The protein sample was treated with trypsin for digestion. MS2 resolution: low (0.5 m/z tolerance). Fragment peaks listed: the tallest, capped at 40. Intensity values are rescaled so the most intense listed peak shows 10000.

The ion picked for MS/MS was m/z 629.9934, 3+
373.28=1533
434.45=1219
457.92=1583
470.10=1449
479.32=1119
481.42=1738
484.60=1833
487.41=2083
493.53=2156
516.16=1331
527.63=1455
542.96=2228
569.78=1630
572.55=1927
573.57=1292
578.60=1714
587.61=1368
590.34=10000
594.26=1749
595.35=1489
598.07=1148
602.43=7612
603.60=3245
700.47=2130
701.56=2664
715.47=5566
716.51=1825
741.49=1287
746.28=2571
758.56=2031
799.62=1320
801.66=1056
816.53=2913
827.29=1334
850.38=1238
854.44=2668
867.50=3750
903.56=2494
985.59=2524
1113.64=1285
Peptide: AKATSIQVDASTLDNPEK (prob. 99%)
Formula: C79H134N22O31
Precursor mass error: -0.1 ppm
Intensity explained: 53%
Bonds covered: 10 of 17
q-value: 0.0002
Stretches of unproven order: A1-I6, P16-K18
Annotated peaks: y3 at 373.28; b9^2 at 457.92; b10-H2O^2 at 484.60; y4 at 487.41; b10^2 at 493.53; b6 at 572.55; b12-H2O^2 at 578.60; b12^2 at 587.61; y5 at 602.43; y5+i at 603.60; b7 at 700.47; b14^2 at 701.56; y6 at 715.47; y6+i at 716.51; b15^2 at 758.56; b8 at 799.62; y7 at 816.53; y8 at 903.56; b10 at 985.59